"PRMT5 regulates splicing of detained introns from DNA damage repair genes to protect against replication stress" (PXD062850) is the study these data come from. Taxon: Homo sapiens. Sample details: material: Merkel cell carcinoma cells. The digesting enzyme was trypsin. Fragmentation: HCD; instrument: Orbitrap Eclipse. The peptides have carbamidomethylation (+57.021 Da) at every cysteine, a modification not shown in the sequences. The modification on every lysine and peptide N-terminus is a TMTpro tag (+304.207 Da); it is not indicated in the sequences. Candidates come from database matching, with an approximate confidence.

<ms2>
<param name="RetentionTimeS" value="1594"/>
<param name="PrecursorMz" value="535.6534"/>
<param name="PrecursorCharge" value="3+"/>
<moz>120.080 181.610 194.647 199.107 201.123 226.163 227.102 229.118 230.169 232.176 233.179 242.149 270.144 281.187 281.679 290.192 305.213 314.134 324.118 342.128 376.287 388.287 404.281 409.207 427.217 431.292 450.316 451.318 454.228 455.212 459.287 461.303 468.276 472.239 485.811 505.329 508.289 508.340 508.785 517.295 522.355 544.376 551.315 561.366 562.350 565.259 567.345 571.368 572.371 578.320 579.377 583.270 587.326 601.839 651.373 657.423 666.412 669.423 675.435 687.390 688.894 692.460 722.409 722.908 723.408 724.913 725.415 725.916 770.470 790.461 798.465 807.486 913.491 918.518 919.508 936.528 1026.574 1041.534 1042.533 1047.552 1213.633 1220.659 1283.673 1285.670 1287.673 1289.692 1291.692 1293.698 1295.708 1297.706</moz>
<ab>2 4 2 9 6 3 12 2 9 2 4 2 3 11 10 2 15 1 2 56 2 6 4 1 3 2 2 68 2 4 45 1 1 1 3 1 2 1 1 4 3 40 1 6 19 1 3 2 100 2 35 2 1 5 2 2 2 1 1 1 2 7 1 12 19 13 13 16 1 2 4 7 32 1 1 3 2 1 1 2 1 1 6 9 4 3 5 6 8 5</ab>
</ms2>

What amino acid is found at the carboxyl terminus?
Lysine, written K.

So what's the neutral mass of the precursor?
The neutral mass is 1603.938 Da, from (m/z − 1.00728) × 3.

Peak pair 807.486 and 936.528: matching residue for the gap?
The observed gap, 129.042, agrees with the residue mass of glutamate (E), 129.043.

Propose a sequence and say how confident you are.
PGLPEDLQK (90%)

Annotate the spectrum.
b3	572.371
y1	451.318
internal-PED	342.128
b2	459.287
a3	544.376
y2	579.377
b6	913.491
y2-NH3	562.350
cleaved tag	305.213
internal-PE	227.102
y2-NH3++	281.679
internal-PE-CO	199.107
y3	692.460
y4	807.486
internal-DL-CO	201.123
y2-H2O	561.366
b5	798.465
y6++	517.295
internal-LPED	455.212
y1++	226.163
y5	936.528
y4-NH3	790.461
internal-PED-H2O	324.118
y2++	290.192
b7	1026.574
y6-H2O++	508.289
internal-LQ	242.149
a2	431.292
internal-PEDLQ	583.270
internal-DL	229.118
y6-NH3++	508.785
y5-NH3	919.508
y5-H2O	918.518
y3-NH3	675.435
b4	669.423
a5	770.470

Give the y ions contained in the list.
y1, y2, y3, y4, y5 and y6.

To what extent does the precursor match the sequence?
That is an error of -2.9 ppm, since the calculated m/z is 535.6550.